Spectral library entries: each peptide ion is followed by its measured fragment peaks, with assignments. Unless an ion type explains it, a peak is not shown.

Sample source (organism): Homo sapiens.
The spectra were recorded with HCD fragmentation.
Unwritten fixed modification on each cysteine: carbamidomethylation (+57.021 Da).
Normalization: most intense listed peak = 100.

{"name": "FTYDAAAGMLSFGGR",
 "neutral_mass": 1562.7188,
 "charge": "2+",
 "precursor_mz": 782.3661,
 "peakList": [[120.0809,33,"imm(F)"],[136.0755,47,"imm(Y)"],[175.1187,16,"y1+"],[221.1274,22,"a2+"],[231.1126,12,"b2-H2O+"],[249.1228,26,"b2+"],[279.0958,10,"internal-YD"],[289.1620,10,"y3+"],[350.1339,17,"internal-YDA"],[362.1350,14,"internal-TYD-H2O"],[380.1440,15,"internal-TYD"],[394.1756,6,"b3-H2O+"],[523.2637,29,"y5+"],[527.2109,11,"b4+"],[636.3453,29,"y6+"],[767.3829,16,"y7+"],[824.4091,100,"y8+"],[895.4452,82,"y9+"],[966.4816,75,"y10+"],[1037.5195,40,"y11+"],[1152.5521,37,"y12+"],[1315.6074,20,"y13+"]]}
Estimated confidence: confident